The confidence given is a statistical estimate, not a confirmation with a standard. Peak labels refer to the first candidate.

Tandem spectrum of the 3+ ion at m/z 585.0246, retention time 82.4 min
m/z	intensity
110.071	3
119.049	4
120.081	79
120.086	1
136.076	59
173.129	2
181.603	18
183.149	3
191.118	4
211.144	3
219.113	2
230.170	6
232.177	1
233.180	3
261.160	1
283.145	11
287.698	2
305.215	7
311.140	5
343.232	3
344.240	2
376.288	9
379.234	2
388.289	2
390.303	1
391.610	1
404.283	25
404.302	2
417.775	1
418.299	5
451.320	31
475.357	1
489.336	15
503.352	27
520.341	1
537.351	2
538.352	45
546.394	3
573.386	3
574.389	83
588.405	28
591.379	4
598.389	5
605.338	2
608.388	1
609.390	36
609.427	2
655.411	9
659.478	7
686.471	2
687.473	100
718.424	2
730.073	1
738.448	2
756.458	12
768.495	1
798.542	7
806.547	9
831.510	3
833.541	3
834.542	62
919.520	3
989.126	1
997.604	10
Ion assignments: 451.320 y1 | 538.352 y2 | 609.390 y3 | 756.458 y4 | 919.520 y5 | 404.283 b1 | 503.352 b2 | 574.389 b3 | 687.473 b4 | 834.542 b5 | 997.604 b6 | 520.341 y2-H2O | 591.379 y3-H2O | 738.448 y4-H2O | 376.288 a1 | 475.357 a2 | 546.394 a3 | 659.478 a4 | 806.547 a5 | 191.118 int FA-CO | 219.113 int FA | 261.160 int LF | 283.145 int FY-CO | 311.140 int FY | 120.081 imm(F) | 136.076 imm(Y) | 305.215 tag ion
Ranked matches:
1. [+304.2071]-VVALFYFASK[+304.2071]	high
Monoisotopic mass: 1752.0471 Da; Explained intensity: 81%; Cleavages seen: 9 of 9; Taxon: Mus musculus; Neutral mass: 1752.052 Da; Order not fixed by the main ion series: none

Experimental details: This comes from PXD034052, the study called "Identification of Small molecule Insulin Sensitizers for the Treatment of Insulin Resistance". Taxon: Mus musculus. Recorded for this sample: multiplex: pooled TMTpro-16plex channels of mixed experimental conditions. Peptides were generated by digestion with trypsin. Setup: Orbitrap Eclipse, HCD.